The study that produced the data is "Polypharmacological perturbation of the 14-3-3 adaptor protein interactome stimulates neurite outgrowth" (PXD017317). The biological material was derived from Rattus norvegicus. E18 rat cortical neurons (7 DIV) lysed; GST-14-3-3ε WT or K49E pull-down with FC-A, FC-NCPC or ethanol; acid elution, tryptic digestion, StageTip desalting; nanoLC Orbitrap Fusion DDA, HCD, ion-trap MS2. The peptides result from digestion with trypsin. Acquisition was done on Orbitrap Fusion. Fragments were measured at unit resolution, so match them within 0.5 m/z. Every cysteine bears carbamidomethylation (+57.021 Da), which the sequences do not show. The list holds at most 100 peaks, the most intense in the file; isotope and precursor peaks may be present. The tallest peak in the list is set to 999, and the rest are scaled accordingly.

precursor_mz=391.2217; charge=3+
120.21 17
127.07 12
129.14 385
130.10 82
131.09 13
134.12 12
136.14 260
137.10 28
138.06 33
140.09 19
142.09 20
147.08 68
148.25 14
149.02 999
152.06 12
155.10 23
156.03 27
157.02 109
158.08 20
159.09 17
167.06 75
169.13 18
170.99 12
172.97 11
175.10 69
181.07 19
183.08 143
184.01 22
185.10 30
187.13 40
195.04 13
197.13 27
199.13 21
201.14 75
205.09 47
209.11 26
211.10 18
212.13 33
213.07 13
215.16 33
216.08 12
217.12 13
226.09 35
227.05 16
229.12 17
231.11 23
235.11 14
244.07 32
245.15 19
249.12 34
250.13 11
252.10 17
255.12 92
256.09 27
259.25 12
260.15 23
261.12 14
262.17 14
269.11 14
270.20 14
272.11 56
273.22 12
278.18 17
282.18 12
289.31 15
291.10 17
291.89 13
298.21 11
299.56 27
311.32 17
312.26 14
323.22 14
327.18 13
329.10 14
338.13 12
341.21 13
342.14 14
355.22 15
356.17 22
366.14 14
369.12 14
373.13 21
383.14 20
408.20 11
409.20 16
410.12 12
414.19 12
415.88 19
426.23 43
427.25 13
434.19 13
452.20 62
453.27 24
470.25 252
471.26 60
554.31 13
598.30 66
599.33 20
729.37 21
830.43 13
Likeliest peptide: EVITMKPTPR
Confidence: near certain, 99%
Next best: n/a
Modified residues: none | Formula: C51H90N14O15S | Explained intensity: 20% | Cleavages seen: 6 of 9 | Stretches of unproven order: E1-T4
Labelled peaks: 175.10 -> y1 +R | 272.11 -> y2 +P | 373.13 -> y3 +T | 470.25 -> y4 +P | 598.30 -> y5 +K | 729.37 -> y6 +M | 157.02 -> y1-H2O | 255.12 -> y2-NH3 | 452.20 -> y4-H2O | 201.14 -> a2 | 471.26 -> y4 M+1 | 599.33 -> y5 M+1